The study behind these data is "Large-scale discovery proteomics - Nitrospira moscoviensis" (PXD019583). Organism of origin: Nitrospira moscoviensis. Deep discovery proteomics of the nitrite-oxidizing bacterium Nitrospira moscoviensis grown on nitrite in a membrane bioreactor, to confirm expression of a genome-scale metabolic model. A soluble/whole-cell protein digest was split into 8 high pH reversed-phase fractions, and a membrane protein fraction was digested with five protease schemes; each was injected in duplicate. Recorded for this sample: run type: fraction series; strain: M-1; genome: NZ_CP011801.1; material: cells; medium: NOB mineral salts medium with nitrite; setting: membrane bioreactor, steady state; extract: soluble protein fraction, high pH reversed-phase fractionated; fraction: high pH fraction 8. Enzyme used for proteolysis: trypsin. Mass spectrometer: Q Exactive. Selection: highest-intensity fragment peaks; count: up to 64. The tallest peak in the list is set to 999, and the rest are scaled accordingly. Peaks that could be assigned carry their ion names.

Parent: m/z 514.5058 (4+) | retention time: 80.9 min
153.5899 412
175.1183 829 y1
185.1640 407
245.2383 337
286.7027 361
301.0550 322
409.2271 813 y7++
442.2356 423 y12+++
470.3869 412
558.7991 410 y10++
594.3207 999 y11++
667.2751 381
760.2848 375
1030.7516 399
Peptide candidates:
1) QSASDELHAAIDAVMANRR | 90%
Precursor error: -1.1 ppm; Share of listed intensity explained: 51%; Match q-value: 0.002; From protein: Response regulator, LuxR family (NITMOv2_2539, A0A0K2GED7); Organism: Nitrospira moscoviensis; Observed mass: 2053.994 Da; Order not shown by the fragments: Q1-L7, A10-D12, A13-R18